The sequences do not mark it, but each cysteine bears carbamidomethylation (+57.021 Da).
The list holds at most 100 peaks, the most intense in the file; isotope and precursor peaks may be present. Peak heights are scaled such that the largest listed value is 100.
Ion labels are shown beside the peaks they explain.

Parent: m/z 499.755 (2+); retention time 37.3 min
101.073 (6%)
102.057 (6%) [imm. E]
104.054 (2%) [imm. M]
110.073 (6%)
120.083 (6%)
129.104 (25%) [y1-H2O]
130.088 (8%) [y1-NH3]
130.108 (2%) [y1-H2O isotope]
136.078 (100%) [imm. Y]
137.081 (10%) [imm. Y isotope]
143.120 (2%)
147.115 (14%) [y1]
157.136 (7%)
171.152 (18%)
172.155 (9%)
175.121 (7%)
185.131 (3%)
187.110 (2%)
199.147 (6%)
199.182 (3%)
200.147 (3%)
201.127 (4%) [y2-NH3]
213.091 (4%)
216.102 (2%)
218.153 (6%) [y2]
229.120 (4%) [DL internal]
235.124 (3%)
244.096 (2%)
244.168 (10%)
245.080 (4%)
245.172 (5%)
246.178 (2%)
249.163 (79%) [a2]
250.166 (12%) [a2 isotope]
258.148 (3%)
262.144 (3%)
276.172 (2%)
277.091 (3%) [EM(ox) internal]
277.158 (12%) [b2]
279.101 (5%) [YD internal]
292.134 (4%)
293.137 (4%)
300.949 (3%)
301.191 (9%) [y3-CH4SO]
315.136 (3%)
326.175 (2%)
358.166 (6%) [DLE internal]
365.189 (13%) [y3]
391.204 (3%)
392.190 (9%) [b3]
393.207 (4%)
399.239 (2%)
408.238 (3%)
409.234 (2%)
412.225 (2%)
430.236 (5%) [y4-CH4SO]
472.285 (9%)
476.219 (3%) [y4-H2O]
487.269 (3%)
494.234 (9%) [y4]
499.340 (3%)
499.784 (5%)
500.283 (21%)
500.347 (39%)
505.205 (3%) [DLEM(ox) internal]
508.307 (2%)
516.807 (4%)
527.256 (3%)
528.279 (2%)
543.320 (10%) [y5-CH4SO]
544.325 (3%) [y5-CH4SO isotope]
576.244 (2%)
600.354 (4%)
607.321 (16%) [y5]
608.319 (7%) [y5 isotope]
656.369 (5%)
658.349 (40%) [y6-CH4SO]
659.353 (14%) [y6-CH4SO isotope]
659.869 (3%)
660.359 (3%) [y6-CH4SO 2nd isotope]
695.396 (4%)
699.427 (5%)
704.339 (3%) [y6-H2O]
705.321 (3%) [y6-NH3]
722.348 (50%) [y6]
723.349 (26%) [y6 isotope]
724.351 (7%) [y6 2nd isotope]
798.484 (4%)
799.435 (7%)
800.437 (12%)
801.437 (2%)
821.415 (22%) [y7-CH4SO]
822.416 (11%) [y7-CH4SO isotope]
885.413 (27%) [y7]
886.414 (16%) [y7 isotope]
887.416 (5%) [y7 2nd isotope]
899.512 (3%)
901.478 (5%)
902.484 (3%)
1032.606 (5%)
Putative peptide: IYDLEM(ox)AK, secure, 99%
Theoretical neutral mass: 997.4790 Da
Order not fixed by the main ion series: none

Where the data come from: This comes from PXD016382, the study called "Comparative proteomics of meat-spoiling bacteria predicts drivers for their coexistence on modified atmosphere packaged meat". Digestion protease: trypsin. Acquisition: HCD on Q Exactive HF-X.